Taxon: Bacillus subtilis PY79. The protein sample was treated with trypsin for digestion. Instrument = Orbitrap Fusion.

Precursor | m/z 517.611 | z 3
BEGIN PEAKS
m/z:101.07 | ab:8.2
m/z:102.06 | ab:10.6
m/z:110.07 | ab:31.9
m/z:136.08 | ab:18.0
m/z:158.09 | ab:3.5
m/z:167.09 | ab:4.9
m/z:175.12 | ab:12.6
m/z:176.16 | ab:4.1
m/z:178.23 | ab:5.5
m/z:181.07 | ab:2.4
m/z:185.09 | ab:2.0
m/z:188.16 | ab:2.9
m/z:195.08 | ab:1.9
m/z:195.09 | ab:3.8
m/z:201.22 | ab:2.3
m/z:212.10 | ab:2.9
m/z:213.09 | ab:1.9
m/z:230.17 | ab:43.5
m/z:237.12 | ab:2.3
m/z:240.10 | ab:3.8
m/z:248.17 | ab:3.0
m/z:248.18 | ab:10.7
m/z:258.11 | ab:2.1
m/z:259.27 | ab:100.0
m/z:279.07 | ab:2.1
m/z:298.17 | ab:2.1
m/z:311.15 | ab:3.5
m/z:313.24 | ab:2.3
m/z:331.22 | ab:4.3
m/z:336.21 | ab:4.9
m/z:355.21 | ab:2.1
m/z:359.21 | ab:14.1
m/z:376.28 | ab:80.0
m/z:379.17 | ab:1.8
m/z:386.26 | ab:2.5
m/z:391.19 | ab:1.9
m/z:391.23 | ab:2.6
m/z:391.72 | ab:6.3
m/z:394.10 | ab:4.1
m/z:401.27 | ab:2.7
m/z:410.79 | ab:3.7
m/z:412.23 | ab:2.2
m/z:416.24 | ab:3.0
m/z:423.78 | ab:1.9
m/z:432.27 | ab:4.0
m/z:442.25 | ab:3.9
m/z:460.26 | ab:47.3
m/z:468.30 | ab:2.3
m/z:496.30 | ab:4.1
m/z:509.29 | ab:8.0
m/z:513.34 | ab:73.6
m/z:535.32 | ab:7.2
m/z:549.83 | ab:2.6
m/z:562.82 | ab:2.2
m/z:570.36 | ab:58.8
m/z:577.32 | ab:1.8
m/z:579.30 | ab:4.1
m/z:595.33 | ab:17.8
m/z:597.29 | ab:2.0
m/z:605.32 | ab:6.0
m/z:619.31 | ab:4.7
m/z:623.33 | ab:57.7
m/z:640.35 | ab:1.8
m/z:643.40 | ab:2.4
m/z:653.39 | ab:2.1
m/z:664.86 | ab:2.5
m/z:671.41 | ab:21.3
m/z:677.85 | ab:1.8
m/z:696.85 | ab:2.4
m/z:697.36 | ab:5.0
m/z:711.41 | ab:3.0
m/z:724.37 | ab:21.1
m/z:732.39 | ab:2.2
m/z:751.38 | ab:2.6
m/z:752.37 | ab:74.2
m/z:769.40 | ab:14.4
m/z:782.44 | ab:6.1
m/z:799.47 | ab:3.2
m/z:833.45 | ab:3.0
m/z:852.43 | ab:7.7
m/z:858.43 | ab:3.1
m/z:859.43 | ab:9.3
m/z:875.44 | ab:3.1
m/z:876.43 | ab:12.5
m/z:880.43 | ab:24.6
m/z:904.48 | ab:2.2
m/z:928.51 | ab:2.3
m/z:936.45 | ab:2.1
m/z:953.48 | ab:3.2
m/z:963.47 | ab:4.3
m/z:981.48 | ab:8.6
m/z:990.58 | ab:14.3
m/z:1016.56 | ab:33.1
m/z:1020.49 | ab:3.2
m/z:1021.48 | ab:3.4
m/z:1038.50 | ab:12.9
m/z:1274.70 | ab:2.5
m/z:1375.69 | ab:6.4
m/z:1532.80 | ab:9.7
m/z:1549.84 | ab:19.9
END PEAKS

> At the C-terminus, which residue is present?
K, lysine.

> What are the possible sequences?
[+229.1629]-ETYEQTGHK[+229.1629]
Probability correct: 99%

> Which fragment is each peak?
101.07 [imm Q], 102.06 [imm E], 110.07 [imm H], 136.08 [imm Y], 167.09 [internal GH-CO], 195.09 [internal GH], 230.17 [cleaved tag], 240.10 [internal EQ-H2O], 258.11 [internal EQ], 331.22 [a1+], 336.21 [y4++], 359.21 [b1+], 376.28 [y1+], 391.23 [y5-H2O++], 391.72 [y5-NH3++], 432.27 [a2+], 442.25 [b2-H2O+], 460.26 [b2+], 513.34 [y2+], 570.36 [y3+], 595.33 [a3+], 605.32 [b3-H2O+], 623.33 [b3+], 653.39 [y4-H2O+], 671.41 [y4+], 724.37 [a4+], 752.37 [b4+], 782.44 [y5-NH3+], 799.47 [y5+], 852.43 [a5+], 880.43 [b5+], 928.51 [y6+], 953.48 [a6+], 963.47 [b6-H2O+], 981.48 [b6+], 1020.49 [b7-H2O+], 1021.48 [b7-NH3+], 1038.50 [b7+]

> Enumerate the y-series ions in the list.
y1, y2, y3, y4, y5 and y6.

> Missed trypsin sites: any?
It has none.

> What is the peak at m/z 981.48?
Assignment for m/z 981.48: b6+, i.e. the first 6 residues (ETYEQT), charge 1+.

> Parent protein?
2,3-diketo-5-methylthiopentyl-1-phosphate enolase (mtnW, O31666), residues 193 to 201.